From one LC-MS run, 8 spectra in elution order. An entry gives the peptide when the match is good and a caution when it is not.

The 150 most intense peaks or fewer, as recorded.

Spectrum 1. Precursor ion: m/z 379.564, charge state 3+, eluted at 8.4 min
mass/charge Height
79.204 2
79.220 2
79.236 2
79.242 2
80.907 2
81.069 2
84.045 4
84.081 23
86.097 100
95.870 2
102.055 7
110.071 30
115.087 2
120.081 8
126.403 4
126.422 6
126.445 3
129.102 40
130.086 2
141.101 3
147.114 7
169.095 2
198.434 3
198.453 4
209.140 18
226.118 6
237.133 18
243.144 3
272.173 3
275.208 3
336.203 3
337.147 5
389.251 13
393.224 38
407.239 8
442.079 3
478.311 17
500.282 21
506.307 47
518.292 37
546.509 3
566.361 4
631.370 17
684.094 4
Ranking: {"HVVGLIENKK": "99%"}
Modified residues: none | Source protein: 60S ribosomal protein L8 (SMACR_03419, A0A8S8ZCL8) | Cleavage: one end was not made by the enzyme
Peak annotations: 86.097 (imm L/I), 506.307 (b5), 129.102 (y1-H2O), 393.224 (b4), 518.292 (y4), 110.071 (imm H), 84.081 (imm K-NH3), 500.282 (y4-H2O), 237.133 (b2), 209.140 (a2), 478.311 (a5), 631.370 (y5), 389.251 (y3), 147.114 (y1), 102.055 (imm E), 84.045 (imm E-H2O), 275.208 (y2), 336.203 (b3), 243.144 (internal NK), 130.086 (y1-NH3)

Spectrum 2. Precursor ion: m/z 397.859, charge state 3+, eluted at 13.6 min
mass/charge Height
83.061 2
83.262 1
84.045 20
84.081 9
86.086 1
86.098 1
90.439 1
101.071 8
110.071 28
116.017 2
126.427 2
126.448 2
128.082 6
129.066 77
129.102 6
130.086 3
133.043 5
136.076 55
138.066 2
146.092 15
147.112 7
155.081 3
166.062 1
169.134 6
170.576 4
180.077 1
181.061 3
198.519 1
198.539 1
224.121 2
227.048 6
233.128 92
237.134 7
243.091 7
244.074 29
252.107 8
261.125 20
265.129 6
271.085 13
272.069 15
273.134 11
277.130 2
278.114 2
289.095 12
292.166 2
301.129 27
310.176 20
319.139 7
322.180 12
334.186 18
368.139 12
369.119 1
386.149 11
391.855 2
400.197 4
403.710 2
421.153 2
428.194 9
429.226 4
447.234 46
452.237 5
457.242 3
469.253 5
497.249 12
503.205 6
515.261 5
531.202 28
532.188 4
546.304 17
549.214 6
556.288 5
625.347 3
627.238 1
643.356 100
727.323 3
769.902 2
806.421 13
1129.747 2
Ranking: {"QC(+57.02)PYPVHYK": "99%"}
Modified residues: carbamidomethylation on C2 | Source protein: AA1-like domain-containing protein (SMACR_04579, A0A8S9A4B2) | Cleavage: one end was not made by the enzyme
Peak annotations: 643.356 (y5), 233.128 (internal PY-CO), 136.076 (imm Y), 447.234 (y3), 110.071 (imm H), 531.202 (b4-H2O), 301.129 (internal HY), 310.176 (y2), 261.125 (internal PY), 84.045 (imm Q-NH3), 334.186 (internal PVH), 546.304 (y4), 272.069 (b2-NH3), 271.085 (b2-H2O), 806.421 (y6), 497.249 (internal YPVH), 289.095 (b2), 322.180 (y5++), 368.139 (b3-H2O), 386.149 (b3), 273.134 (internal HY-CO), 84.081 (imm K-NH3), 101.071 (a1), 237.134 (internal VH), 147.112 (y1), 129.102 (y1-H2O), 549.214 (b4), 452.237 (y7++), 133.043 (imm C(cam)), 532.188 (b4-NH3), 400.197 (internal VHY), 429.226 (y3-H2O), 130.086 (y1-NH3), 727.323 (b6-H2O), 457.242 (internal PYPV), 421.153 (internal C(+57.02)PY), 391.855 (prec-H2O+++), 224.121 (y3++), 403.710 (y6++), 292.166 (y2-H2O), 369.119 (b3-NH3)

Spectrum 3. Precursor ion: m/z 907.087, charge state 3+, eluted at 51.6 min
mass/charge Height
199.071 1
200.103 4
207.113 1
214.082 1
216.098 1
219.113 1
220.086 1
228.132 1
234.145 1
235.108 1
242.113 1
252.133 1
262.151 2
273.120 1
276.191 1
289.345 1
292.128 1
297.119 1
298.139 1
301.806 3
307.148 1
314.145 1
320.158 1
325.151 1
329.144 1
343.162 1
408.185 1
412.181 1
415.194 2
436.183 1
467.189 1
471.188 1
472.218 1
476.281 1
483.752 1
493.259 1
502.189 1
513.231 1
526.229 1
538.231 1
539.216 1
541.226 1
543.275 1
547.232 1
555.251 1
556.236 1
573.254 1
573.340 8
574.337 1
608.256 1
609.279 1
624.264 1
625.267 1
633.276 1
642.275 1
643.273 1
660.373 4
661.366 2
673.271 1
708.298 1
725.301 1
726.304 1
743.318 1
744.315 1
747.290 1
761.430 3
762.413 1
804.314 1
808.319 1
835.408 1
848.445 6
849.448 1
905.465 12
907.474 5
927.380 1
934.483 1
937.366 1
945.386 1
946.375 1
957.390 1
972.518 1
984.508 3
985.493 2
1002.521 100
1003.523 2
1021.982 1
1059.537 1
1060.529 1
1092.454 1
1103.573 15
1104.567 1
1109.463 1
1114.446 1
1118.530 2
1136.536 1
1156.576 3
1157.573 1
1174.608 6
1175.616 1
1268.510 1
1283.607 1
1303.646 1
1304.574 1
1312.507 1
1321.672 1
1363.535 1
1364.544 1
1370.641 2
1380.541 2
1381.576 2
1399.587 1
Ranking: {"AQNTGTSTN(+0.98)SFGSGSFATPGSTSPTISR": "90%"}
Modified residues: deamidation on N9 | Source protein: EDE1 protein (SMACR_08160, A0A8S8ZCT8)
Peak annotations: 1002.521 (y10), 1103.573 (y11), 905.465 (y9), 573.340 (y5), 1174.608 (y12), 848.445 (y8), 200.103 (b2), 660.373 (y6), 984.508 (y10-H2O), 1156.576 (y12-H2O), 761.430 (y7), 1003.523 (y10 iso1), 985.493 (y10-NH3), 415.194 (b4), 262.151 (y2), 642.275 (b7-H2O), 555.251 (b6-H2O), 556.236 (b6-NH3), 314.145 (b3), 1321.672 (y13), 216.098 (internal NT), 744.315 (b8-NH3), 219.113 (internal FA), 1175.616 (y12 iso1), 573.254 (b6), 1092.454 (b11-H2O), 1021.982 (y21-NH3++), 472.218 (b5), 945.386 (b10-H2O), 1104.567 (y11 iso1), 242.113 (internal PGS), 1303.646 (y13-H2O), 946.375 (b10-NH3), 493.259 (y10-NH3++), 235.108 (internal SF), 543.275 (y11-H2O++), 1157.573 (y12-H2O iso1), 343.162 (internal TPGS), 297.119 (b3-NH3), 476.281 (y4), 292.128 (internal SFG), 273.120 (internal NTG), 207.113 (internal SF-CO), 643.273 (b7-H2O iso1), 849.448 (y8 iso1)

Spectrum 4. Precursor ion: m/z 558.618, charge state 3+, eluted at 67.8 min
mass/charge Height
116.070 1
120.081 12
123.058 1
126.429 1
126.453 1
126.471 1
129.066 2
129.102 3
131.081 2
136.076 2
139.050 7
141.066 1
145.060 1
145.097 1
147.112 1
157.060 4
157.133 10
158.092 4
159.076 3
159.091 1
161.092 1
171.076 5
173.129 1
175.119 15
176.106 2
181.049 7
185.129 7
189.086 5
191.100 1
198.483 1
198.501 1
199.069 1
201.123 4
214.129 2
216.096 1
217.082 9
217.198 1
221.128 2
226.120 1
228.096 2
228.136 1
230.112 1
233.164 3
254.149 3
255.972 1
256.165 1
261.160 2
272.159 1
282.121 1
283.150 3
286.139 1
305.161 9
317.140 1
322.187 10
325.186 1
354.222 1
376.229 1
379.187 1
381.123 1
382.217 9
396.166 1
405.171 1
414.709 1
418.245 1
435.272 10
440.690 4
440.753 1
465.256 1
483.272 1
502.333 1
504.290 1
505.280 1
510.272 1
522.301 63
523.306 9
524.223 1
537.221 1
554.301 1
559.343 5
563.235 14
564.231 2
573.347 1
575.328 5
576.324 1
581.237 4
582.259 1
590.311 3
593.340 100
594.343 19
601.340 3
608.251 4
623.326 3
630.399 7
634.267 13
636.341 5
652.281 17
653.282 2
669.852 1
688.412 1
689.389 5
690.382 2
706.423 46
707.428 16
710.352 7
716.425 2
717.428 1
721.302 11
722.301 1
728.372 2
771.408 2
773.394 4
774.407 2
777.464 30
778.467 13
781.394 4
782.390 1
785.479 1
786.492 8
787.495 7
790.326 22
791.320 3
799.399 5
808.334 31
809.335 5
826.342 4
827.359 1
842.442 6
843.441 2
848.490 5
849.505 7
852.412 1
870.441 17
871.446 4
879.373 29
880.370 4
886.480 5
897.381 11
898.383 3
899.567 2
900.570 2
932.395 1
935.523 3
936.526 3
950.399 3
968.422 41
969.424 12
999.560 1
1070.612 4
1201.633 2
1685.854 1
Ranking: {"RGS(+79.97)VTASSAALASLFR": "98%"}
Modified residues: phosphorylation on S3 | Source protein: Uncharacterized protein (SMACR_05947, A0A8S8ZUK8)
Peak annotations: 593.340 (y5), 522.301 (y4), 706.423 (y6), 968.422 (b10), 808.334 (b8-H2O), 777.464 (y7), 879.373 (b9-H2O), 594.343 (y5 iso1), 870.441 (b10-H3PO4), 652.281 (b6), 707.428 (y6 iso1), 175.119 (y1), 563.235 (b5-H2O), 778.467 (y7 iso1), 634.267 (b6-H2O), 120.081 (imm F), 969.424 (b10 iso1), 897.381 (b9), 721.302 (b7-H2O), 322.187 (y2), 157.133 (internal AL-CO), 435.272 (y3), 305.161 (y2-NH3), 523.306 (y4 iso1), 382.217 (b4-H3PO4), 185.129 (internal AL), 809.335 (b8-H2O iso1), 689.389 (y6-NH3), 575.328 (y5-H2O), 848.490 (y8), 799.399 (b9-H3PO4), 158.092 (y1-NH3), 880.370 (b9-H2O iso1), 826.342 (b8), 201.123 (internal VT), 581.237 (b5), 871.446 (b10-H3PO4 iso1), 159.076 (internal AS), 950.399 (b10-H2O), 936.526 (y9 iso1), 935.523 (y9), 898.383 (b9 iso1), 233.164 (internal LF-CO), 283.150 (b3-H3PO4), 254.149 (internal VTA-H2O), 131.081 (internal AS-CO), 653.282 (b6 iso1), 261.160 (internal LF), 214.129 (b2), 728.372 (b8-H3PO4), 272.159 (internal VTA), 722.301 (b7-H2O iso1), 282.121 (b5-H2O++), 688.412 (y6-H2O), 173.129 (internal VT-CO), 418.245 (y3-NH3), 554.301 (b6-H3PO4), 504.290 (y4-H2O), 256.165 (internal AAL), 505.280 (y4-NH3), 141.066 (internal AS-H2O), 230.112 (internal SAA), 381.123 (b3), 483.272 (b5-H3PO4)

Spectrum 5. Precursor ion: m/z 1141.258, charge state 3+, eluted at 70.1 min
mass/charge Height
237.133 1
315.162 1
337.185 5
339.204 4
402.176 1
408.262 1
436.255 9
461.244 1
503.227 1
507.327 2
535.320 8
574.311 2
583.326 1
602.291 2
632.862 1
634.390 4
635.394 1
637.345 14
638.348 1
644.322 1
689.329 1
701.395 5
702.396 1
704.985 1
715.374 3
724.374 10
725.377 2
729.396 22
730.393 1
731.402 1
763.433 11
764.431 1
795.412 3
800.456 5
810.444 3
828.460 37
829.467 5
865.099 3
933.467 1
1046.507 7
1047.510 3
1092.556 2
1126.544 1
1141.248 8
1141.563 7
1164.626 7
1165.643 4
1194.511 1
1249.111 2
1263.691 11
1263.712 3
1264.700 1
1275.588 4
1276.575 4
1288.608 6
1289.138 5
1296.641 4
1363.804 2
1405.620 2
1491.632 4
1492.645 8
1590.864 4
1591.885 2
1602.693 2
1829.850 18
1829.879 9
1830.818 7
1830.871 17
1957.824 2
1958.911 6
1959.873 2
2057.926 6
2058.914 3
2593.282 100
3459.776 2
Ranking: {"LITTYHVPPAAVVVEPIQSEGGDNHASPAFFR picked at isotope +2": "90%"}
Modified residues: none | Source protein: 4-aminobutyrate aminotransferase (SMACR_01953, A0A8S8ZN27)
Peak annotations: 828.460 (b7), 729.396 (b6), 1829.850 (y17), 637.345 (y5), 724.374 (y6), 436.255 (internal PPAAV), 535.320 (internal PPAAVV), 1492.645 (y14 iso1), 1046.507 (y9), 1164.626 (b11), 1958.911 (y18), 2057.926 (y19), 829.467 (b7 iso1), 701.395 (a6), 337.185 (internal PPAA), 1491.632 (y14), 1296.641 (y25++), 1590.864 (b15), 1275.588 (y12), 339.204 (internal PIQ), 1047.510 (y9 iso1), 2058.914 (y19 iso1), 1263.712 (b12), 795.412 (y7), 810.444 (b7-H2O), 725.377 (y6 iso1), 574.311 (b5-H2O), 1602.693 (y15-NH3), 503.227 (internal TTYH), 402.176 (internal TYH), 731.402 (b6 iso2), 730.393 (b6 iso1), 702.396 (a6 iso1), 638.348 (y5 iso1)

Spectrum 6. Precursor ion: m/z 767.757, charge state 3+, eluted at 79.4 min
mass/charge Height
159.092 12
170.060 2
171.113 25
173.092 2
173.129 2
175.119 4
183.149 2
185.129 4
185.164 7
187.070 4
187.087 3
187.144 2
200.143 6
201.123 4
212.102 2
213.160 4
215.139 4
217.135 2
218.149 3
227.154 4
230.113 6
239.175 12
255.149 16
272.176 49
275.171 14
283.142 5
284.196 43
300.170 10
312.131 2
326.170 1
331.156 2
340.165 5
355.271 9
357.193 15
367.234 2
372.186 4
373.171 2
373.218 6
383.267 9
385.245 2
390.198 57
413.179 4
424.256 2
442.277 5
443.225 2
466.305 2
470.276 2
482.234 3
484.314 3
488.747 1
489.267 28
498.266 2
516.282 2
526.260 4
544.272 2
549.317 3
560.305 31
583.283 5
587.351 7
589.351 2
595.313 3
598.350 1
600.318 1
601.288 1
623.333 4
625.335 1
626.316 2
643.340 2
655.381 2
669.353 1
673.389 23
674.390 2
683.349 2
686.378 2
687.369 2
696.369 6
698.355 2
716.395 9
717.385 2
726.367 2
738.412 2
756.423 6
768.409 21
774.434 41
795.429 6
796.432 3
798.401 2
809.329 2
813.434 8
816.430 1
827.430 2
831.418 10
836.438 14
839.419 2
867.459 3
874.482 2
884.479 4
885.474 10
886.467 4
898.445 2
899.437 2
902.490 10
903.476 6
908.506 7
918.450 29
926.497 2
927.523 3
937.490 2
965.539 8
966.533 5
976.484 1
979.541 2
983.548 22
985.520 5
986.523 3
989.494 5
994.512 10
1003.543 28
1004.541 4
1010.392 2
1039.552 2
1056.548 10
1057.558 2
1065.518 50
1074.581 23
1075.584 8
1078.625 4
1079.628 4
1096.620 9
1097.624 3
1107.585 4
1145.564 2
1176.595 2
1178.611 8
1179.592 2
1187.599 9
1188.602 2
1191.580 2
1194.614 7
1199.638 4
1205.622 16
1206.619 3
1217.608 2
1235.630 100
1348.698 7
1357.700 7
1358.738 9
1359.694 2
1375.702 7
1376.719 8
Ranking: {"VALVTGGGTGIGLMATQTLAVN(+0.98)GAK": "99%"}
Modified residues: deamidation on N22 | Source protein: Uncharacterized protein (SMACR_06851, A0A8S8ZPC3)
Peak annotations: 390.198 (y4), 284.196 (b3), 774.434 (y8), 560.305 (y6), 1003.543 (y10), 489.267 (y5), 171.113 (b2), 673.389 (y7), 1074.581 (y11), 983.548 (b12), 1205.622 (y12), 275.171 (y3), 902.490 (y9), 885.474 (y9-NH3), 1096.620 (b13), 383.267 (b4), 355.271 (a4), 1187.599 (y12-H2O), 965.539 (b12-H2O), 1075.584 (y11 iso1), 1357.700 (y14-H2O), 185.164 (internal LV-CO), 230.113 (internal TQ), 795.429 (b10-H2O), 756.423 (b9), 985.520 (y10-H2O), 1004.541 (y10 iso1), 1078.625 (b13-H2O), 1079.628 (b13-H2O iso1), 185.129 (internal AL), 201.123 (y2-NH3), 372.186 (y4-H2O), 884.479 (y9-H2O), 213.160 (internal LV), 215.139 (internal TL), 1206.619 (y12 iso1), 986.523 (y10-H2O iso1), 1097.624 (b13 iso1), 187.087 (y4-NH3++), 218.149 (y2), 484.314 (b5), 796.432 (b10-H2O iso1), 738.412 (b9-H2O), 385.245 (internal ALVT), 466.305 (b5-H2O), 674.390 (y7 iso1), 1188.602 (y12-H2O iso1), 212.102 (internal TQ-H2O), 655.381 (b8), 373.171 (y4-NH3), 173.092 (internal AT), 187.144 (internal TL-CO), 598.350 (b7)

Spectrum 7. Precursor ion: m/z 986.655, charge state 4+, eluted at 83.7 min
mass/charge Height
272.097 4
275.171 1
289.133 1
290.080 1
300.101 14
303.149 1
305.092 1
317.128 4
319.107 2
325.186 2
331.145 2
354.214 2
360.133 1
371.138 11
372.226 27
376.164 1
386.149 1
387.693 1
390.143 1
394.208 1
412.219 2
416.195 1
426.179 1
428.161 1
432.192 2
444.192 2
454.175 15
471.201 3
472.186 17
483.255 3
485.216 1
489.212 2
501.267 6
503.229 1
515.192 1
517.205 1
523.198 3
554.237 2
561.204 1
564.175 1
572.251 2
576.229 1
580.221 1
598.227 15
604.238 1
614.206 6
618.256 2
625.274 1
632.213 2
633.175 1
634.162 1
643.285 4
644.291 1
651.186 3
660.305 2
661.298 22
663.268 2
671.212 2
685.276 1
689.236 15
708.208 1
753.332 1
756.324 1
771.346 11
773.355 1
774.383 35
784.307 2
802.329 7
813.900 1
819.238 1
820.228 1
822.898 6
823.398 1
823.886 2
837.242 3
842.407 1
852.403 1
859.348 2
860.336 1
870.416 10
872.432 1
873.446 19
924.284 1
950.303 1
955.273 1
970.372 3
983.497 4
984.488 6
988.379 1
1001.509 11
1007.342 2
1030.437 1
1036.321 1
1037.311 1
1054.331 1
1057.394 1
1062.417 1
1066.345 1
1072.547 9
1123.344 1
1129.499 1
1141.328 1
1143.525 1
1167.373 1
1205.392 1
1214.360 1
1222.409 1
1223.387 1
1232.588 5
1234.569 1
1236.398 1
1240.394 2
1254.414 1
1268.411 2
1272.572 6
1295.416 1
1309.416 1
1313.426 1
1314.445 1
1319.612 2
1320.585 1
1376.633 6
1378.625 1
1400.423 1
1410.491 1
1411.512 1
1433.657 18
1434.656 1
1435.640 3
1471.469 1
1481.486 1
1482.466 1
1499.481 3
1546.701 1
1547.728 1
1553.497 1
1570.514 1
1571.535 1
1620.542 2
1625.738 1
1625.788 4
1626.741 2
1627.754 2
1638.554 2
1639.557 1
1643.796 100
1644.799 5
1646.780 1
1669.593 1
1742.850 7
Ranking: {"C(+39.99)GVATC(+57.02)GLGESC(+57.02)C(+57.02)NESC(+57.02)GVC(+57.02)VPLGGSC(+57.02)AQVIC(+57.02)EPAGK": "70%"}
Peak annotations: 1643.796 (y16), 774.383 (y7), 372.226 (y4), 661.298 (y6), 873.446 (y8), 1433.657 (y14), 472.186 (b5), 689.236 (b7), 454.175 (b5-H2O), 300.101 (b3), 1001.509 (y9), 371.138 (b4), 1072.547 (y10), 1742.850 (y17), 802.329 (b8), 984.488 (y9-NH3), 614.206 (b6-H2O), 1376.633 (y13), 501.267 (y5), 1232.588 (y11), 1644.799 (y16 iso1), 983.497 (y9-H2O), 1625.788 (y16-H2O), 317.128 (internal C(+57.02)GV), 643.285 (y6-H2O), 483.255 (y5-H2O), 970.372 (b10-H2O), 325.186 (internal PLGG), 660.305 (y12++), 1627.754 (y16-NH3 iso1), 859.348 (b9), 1319.612 (y12), 1638.554 (b15), 572.251 (internal PLGGSC(+57.02)), 432.192 (internal VATC(+57.02)), 331.145 (internal C(+57.02)GL), 444.192 (a5), 1620.542 (b15-H2O), 784.307 (b8-H2O), 412.219 (internal PLGGS), 1626.741 (y16-NH3), 319.107 (internal TC(+57.02)G), 354.214 (y4-H2O), 632.213 (b6), 275.171 (y3), 988.379 (b10), 290.080 (internal C(+57.02)E), 387.693 (y7++), 360.133 (internal C(+57.02)AQ), 305.092 (internal SC(+57.02)G), 1434.656 (y14 iso1), 416.195 (internal GVC(+57.02)V), 390.143 (internal ATC(+57.02)G), 1639.557 (b15 iso1), 1057.394 (b11-H2O), 644.291 (y6-H2O iso1), 813.900 (y16-NH3++)

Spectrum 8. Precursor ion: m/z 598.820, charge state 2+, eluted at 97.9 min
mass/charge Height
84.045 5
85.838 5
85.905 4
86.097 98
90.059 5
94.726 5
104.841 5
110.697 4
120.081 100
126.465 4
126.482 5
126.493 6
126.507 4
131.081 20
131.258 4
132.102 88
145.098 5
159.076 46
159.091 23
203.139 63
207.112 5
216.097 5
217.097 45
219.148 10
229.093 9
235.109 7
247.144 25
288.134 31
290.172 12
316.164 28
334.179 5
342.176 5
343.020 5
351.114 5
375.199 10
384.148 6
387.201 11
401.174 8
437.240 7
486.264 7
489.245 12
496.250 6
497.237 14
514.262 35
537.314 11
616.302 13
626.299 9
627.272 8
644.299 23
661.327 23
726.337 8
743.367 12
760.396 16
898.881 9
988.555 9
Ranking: {"ATNNLFVFSAL": "99%"}
Modified residues: none | Source protein: Protein phosphatase PP2A regulatory subunit B (SMACR_04241, A0A8S8ZUE0) | Cleavage: one end was not made by the enzyme
Peak annotations: 120.081 (imm F), 86.097 (imm L/I), 132.102 (y1), 203.139 (y2), 159.076 (internal SA), 217.097 (internal FS-H2O), 514.262 (b5), 247.144 (internal FV), 644.299 (b6-NH3), 661.327 (b6), 131.081 (internal SA-CO), 760.396 (b7), 497.237 (b5-NH3), 290.172 (y3), 489.245 (internal NNLF), 743.367 (b7-NH3), 219.148 (internal FV-CO), 229.093 (internal NN), 401.174 (b4), 235.109 (internal FS), 437.240 (y4), 486.264 (a5), 496.250 (b5-H2O), 384.148 (b4-NH3), 207.112 (internal FS-CO), 342.176 (internal NNL), 216.097 (internal TN), 145.098 (a2)

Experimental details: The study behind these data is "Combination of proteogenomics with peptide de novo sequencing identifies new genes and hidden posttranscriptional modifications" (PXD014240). Organism(s): Sordaria macrospora. Sample details: strain: R19027 (wild type); genotype: wild type; genome: PRJNA391581; material: mycelium; time: 7 days; medium: BMM liquid medium; method: trypsin digestion, pH 8. The peptides result from digestion with trypsin.